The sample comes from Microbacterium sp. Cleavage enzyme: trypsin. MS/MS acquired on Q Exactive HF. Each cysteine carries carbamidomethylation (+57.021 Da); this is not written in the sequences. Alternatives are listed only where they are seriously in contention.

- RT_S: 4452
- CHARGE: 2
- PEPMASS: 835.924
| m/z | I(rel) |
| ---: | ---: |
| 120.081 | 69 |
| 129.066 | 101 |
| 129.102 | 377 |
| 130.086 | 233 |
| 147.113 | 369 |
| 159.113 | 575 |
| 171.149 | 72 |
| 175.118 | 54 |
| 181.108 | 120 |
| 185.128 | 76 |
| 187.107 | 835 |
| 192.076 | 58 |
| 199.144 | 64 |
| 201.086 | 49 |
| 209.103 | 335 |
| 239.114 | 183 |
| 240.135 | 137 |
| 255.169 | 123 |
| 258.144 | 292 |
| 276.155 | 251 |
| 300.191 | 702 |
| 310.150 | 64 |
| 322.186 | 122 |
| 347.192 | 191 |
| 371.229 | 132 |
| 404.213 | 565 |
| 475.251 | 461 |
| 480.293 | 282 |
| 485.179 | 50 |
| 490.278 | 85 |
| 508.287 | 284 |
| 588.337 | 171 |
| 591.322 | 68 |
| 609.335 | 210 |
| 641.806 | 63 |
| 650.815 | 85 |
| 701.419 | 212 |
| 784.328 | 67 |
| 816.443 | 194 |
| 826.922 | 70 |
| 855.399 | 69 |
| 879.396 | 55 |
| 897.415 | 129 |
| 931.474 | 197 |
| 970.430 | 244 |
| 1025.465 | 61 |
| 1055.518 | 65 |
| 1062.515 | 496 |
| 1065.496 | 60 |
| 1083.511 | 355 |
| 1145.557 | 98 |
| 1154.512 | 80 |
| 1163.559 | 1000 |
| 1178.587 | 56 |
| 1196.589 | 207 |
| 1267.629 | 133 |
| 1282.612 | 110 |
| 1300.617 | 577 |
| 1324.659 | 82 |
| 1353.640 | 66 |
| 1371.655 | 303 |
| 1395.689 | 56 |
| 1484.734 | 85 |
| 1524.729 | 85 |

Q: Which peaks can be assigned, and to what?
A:
147.113  y1 +K
276.155  y2 +E
347.192  y3 +A
404.213  y4 +G
475.251  y5 +A
588.337  y6 +L
701.419  y7 +L
816.443  y8 +D
931.474  y9 +D
1062.515  y10 +M
1163.559  y11 +T
1300.617  y12 +H
650.815  y12++
1371.655  y13 +A
1484.734  y14 +I
187.107  b2 +SV
300.191  b3 +I
371.229  b4 +A
508.287  b5 +H
609.335  b6 +T
855.399  b8 +MD
970.430  b9 +D
1083.511  b10 +L
1196.589  b11 +L
1267.629  b12 +A
1324.659  b13 +G
1395.689  b14 +A
1524.729  b15 +E
129.102  y1-H2O
130.086  y1-NH3
258.144  y2-H2O
1145.557  y11-H2O
1282.612  y12-H2O
641.806  y12-H2O++
1353.640  y13-H2O
490.278  b5-H2O
591.322  b6-H2O
1065.496  b10-H2O
1178.587  b11-H2O
159.113  a2
480.293  a5
1055.518  a10
826.922  p-H2O++
129.066  internal AG
181.108  internal AH-CO
185.128  internal IA
201.086  internal AE
209.103  internal AH
239.114  internal HT
310.150  internal AHT
322.186  internal IAH
485.179  internal HTMD

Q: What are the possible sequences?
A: SVIAHTMDDLLAGAEK [99%]

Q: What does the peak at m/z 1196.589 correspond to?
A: What appears at m/z 1196.589 is b11, namely the first 11 residues (SVIAHTMDDLL), charge 1+.

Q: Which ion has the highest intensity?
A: m/z 1163.559 = y11; the last 11 residues (TMDDLLAGAEK), charge 1+.

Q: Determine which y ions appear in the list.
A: y1, y2, y3, y4, y5, y6, y7, y8, y9, y10, y11, y12, y13 and y14.

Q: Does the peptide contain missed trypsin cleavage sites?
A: It has none.